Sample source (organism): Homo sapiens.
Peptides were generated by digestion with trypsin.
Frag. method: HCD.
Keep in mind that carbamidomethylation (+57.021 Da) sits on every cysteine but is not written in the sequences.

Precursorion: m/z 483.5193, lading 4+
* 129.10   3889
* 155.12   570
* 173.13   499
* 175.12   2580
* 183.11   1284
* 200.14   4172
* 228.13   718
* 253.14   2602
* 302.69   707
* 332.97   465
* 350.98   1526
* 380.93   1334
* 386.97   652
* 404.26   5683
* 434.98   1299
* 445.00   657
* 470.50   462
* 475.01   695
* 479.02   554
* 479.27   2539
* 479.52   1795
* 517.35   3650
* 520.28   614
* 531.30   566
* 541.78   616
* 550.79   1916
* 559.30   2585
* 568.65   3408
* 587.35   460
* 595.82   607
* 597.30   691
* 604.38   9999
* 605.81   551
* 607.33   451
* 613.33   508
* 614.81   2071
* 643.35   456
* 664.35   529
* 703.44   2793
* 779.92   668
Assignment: NLKQEKEETQVSITKR
Probability: 99%
Alternatives: none
Chemical formula: C81H143N25O29
Error: -0.1 ppm
Share of listed intensity explained: 69%
Bonds covered: 10 of 15
Neutral mass: 1930.048 Da
Residues the ladder does not order: N1-L2, K3-E5, E8-T9, T14-K15
Identified fragments:
175.12 → y1
404.26 → y3
517.35 → y4
604.38 → y5
302.69 → y5^2
703.44 → y6
531.30 → y9^2
595.82 → y10^2
568.65 → y14^3
228.13 → b2
613.33 → b5
550.79 → b9^2
614.81 → b10^2
664.35 → b11^2
587.35 → y5-NH3
779.92 → y13-NH3^2
541.78 → b9-H2O^2
605.81 → b10-H2O^2
200.14 → a2
479.02 → prec-H2O^4
479.27 → prec-NH3^4
479.52 → prec-NH3^4 13C